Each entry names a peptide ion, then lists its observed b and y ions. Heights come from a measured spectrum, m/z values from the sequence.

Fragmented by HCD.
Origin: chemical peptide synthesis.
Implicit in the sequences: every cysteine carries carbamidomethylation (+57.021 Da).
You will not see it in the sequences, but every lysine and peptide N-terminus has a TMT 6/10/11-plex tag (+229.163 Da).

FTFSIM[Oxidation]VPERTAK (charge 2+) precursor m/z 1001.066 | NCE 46
376.276 [86] "y1";
377.239 [100] "b1";
447.313 [35] "y2";
478.286 [76] "b2";
548.361 [31] "y3";
625.355 [36] "b3";
704.462 [19] "y4";
712.387 [69] "b4";
825.471 [26] "b5";
930.557 [26] "y6";
1029.625 [15] "y7"

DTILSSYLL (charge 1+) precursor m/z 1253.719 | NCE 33
345.197 [26] "b1";
446.245 [59] "b2";
559.329 [100] "b3";
672.413 [95] "b4";
759.445 [64] "b5";
846.477 [57] "b6";
1009.540 [54] "b7";
1122.624 [39] "b8"

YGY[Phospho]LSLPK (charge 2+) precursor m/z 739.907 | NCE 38
376.276 [12] "y1";
393.234 [18] "b1";
450.255 [10] "b2";
473.328 [100] "y2";
586.413 [8] "y3";
673.445 [14] "y4";
693.285 [14] "b3";
786.529 [7] "y5";
806.369 [11] "b4";
893.401 [13] "b5";
1006.485 [16] "b6";
1029.558 [1] "y6";
1086.580 [7] "y7";
1103.538 [1] "b7"

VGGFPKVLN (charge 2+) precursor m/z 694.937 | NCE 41
329.239 [56] "b1";
386.260 [43] "b2";
443.282 [63] "b3";
522.834 [76] "b6(2+)";
572.368 [49] "b7(2+)";
590.350 [100] "b4";
628.910 [13] "b8(2+)";
687.403 [6] "b5";
702.471 [7] "y4";
799.524 [87] "y5";
946.592 [8] "y6";
1003.614 [7] "y7";
1060.635 [31] "y8"